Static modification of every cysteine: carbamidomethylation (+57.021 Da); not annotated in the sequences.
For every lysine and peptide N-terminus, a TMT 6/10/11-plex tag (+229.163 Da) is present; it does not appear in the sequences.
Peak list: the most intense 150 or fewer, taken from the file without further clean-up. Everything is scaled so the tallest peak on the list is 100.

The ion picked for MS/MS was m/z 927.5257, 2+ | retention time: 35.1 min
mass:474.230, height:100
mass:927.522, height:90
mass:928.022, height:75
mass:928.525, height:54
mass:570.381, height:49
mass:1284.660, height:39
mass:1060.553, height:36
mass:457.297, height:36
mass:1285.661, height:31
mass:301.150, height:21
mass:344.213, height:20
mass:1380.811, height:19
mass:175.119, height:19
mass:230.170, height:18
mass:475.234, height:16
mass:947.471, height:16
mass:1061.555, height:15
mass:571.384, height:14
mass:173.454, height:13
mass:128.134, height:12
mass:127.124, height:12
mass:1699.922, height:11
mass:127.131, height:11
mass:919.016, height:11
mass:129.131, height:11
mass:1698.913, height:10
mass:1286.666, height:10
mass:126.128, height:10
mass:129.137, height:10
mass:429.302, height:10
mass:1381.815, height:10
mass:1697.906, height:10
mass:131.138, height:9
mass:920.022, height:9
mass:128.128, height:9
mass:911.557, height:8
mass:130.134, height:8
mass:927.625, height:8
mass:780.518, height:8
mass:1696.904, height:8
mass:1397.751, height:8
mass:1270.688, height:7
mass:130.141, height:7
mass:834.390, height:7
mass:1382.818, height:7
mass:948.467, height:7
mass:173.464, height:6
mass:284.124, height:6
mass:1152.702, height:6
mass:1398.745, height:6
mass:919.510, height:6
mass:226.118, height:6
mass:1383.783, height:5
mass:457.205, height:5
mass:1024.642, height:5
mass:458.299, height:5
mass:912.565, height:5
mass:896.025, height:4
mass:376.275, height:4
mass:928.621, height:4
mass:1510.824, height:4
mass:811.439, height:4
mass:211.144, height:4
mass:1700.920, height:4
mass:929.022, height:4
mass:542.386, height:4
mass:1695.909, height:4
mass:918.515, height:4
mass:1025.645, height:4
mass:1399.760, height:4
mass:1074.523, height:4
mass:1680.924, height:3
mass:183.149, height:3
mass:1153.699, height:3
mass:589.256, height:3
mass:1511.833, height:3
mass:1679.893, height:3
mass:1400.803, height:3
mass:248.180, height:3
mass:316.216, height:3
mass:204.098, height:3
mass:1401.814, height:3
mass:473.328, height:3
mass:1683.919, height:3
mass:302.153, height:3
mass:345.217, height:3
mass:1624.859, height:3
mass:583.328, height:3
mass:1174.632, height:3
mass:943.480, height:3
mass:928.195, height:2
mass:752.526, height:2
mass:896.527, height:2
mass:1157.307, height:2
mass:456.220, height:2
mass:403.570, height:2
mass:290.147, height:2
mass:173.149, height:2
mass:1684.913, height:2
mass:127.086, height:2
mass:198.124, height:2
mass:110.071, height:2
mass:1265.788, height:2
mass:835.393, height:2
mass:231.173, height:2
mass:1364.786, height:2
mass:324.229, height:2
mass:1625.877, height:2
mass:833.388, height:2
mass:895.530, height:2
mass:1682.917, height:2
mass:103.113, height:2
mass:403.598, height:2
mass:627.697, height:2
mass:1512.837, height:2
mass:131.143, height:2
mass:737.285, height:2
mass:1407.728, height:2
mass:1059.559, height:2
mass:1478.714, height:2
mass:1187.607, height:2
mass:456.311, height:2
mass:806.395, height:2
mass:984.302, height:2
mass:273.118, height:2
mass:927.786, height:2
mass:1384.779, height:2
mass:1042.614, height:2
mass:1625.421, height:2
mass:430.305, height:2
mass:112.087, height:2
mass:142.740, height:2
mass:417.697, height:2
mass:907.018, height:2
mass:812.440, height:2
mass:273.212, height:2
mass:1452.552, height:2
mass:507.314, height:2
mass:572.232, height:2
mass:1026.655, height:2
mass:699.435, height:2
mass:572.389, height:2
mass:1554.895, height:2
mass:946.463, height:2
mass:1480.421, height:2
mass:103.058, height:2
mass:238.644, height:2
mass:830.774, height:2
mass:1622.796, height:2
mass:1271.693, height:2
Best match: NLLPLMLQIDPSDR [confident, 99%]
Explained intensity: 70%
Bonds covered: 12 of 13
Protein match: Serine/threonine kinase-like domain-containing protein STKLD1 (STKLD1, Q8NE28)
Position in protein: 272-285
Species: Homo sapiens
Marked peaks: y_1 (175.119); y_2 (290.147); y_4 (474.230); y_5 (589.256); y_8 (943.480); y_9 (1074.523); y_10 (1187.607); y_11 (1284.660); y_12 (1397.751); y_13 (1510.824); b_1 (344.213); b_2 (457.297); b_3 (570.381); b_5 (780.518); b_6 (911.557); b_7 (1024.642); b_8 (1152.702); b_9 (1265.788); b_10 (1380.811); y_2-NH3 (273.118); y_4-H2O (456.220); y_4-NH3 (457.205); y_5-NH3 (572.232); a_1 (316.216); a_2 (429.302); a_3 (542.386); a_5 (752.526); prec-H2O++ (918.515); prec++ (927.522); LP-CO internal (183.149); LP internal (211.144); LLP internal (324.229); PLMLQ internal (583.328); immonium R-NH3 (112.087); intact tag (230.170); tag reporter (126.128); tag reporter (127.124); tag reporter (127.131); tag reporter (128.128); tag reporter (128.134); tag reporter (129.131); tag reporter (129.137); tag reporter (130.134); tag reporter (130.141); tag reporter (131.138); tag reporter (131.143); intact tag isotope (231.173); b_1 isotope (345.217); a_2 isotope (430.305); b_2 isotope (458.299); y_4 isotope (475.234); b_3 isotope (571.384); b_3 2nd isotope (572.389); b_6 isotope (912.565); prec++ isotope (928.022); prec++ 2nd isotope (928.525); prec++ 3rd isotope (929.022); b_7 isotope (1025.645); b_7 2nd isotope (1026.655); b_8 isotope (1153.699); y_11 isotope (1285.661); y_11 2nd isotope (1286.666); b_10 isotope (1381.815); b_10 2nd isotope (1382.818); y_12 isotope (1398.745); y_12 2nd isotope (1399.760); y_13 isotope (1511.833); y_13 2nd isotope (1512.837)

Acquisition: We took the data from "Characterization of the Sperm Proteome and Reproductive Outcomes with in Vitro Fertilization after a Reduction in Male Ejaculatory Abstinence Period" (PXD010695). The sample was obtained from Homo sapiens. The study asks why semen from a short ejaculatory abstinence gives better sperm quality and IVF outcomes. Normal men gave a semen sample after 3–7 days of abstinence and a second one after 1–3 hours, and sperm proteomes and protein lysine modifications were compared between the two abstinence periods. Conditions of this sample: material: sperm from semen; clinical group: normal. Enzymatic digestion was performed using trypsin. The fragmentation method was HCD, and the measurements were made on Orbitrap Fusion.